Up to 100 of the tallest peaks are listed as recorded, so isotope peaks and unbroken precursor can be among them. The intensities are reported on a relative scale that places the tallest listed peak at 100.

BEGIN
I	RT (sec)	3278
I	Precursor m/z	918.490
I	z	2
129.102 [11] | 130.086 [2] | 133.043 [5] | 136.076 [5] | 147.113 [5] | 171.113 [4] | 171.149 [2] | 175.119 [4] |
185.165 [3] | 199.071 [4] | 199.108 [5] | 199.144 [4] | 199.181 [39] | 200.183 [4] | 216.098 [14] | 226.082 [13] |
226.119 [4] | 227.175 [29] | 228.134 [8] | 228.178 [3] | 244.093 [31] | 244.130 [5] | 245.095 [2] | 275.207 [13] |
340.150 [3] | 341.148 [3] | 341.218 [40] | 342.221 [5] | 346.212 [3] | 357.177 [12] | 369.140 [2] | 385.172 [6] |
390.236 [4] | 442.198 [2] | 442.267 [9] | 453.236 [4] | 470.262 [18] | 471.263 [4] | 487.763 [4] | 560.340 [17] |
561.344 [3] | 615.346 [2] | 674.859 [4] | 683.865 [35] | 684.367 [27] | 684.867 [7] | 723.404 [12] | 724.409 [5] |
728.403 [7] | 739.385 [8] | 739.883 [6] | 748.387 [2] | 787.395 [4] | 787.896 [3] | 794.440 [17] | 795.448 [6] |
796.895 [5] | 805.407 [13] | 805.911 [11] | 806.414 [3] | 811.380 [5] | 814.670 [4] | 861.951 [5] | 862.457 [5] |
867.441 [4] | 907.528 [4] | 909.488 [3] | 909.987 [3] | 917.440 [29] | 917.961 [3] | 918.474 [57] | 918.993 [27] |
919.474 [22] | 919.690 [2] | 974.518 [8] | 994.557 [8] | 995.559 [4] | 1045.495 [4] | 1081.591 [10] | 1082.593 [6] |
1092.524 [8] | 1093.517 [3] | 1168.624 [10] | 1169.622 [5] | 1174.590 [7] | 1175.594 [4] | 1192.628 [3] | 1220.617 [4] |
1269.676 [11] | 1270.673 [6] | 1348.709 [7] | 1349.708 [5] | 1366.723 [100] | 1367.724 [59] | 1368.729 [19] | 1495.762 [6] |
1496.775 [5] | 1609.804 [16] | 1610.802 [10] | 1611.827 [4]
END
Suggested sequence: IINEPTSSSIAYGLDKK, 99%
Modified residues: none
Molecular formula: C81H134N20O28
Calculated mass: 1834.9676 Da
Explained intensity: 75%
Bonds covered: 15 of 16
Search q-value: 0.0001
Taxon: Giardia intestinalis
Order taken from the database: G13-L14
Labelled peaks:
y13 1366.723
y13 M+1 1367.724
b3 341.218
a2 199.181
y13++ 683.865
internal NE 244.093
b2 227.175
y13++ M+1 684.367
y13 M+2 1368.729
b4 470.262
y5 560.340
y7 794.440
y15 1609.804
internal NE-CO 216.098
y2 275.207
internal NE-H2O 226.082
y15++ 805.407
y6 723.404
internal INE 357.177
y15++ M+1 805.911
y1-H2O 129.102
y12 1269.676
y15 M+1 1610.802
y11 1168.624
y10 1081.591
a4 442.267
y9 994.557
internal IN 228.134
y14-H2O++ 739.385
y13-H2O 1348.709
y13++ M+2 684.867
y14 1495.762
y14-H2O++ M+1 739.883
y10 M+1 1082.593
y12 M+1 1270.673
y7 M+1 795.448
y16++ 861.951
y1 147.113
y6 M+1 724.409
b3 M+1 342.221
y11 M+1 1169.622
imm Y 136.076
internal DK 244.130
y15-NH3++ 796.895
y13-H2O M+1 1349.708
y14 M+1 1496.775
y16++ M+1 862.457
internal PT 199.108
y8 907.528
y3 390.236
y13-H2O++ 674.859
b4-NH3 453.236
a2 M+1 200.183
y9 M+1 995.559
internal GL 171.113
b4 M+1 471.263
internal NEP 341.148
parent-H2O++ M+1 909.987
parent-H2O++ 909.488
y15++ M+2 806.414
b2 M+1 228.178
y5 M+1 561.344
y1-NH3 130.086
y14++ 748.387
internal NE M+1 245.095

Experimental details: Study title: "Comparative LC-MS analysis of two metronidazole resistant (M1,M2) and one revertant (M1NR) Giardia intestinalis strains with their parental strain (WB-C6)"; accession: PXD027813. Species sampled: Giardia lamblia ATCC 50803. Experimental condition: material: trophozoite cells; medium: TYI-S-33; strain: WB-C6; genotype: parental, metronidazole sensitive. Proteins were digested with trypsin. MS2 spectra: HCD, acquired on Q Exactive Plus.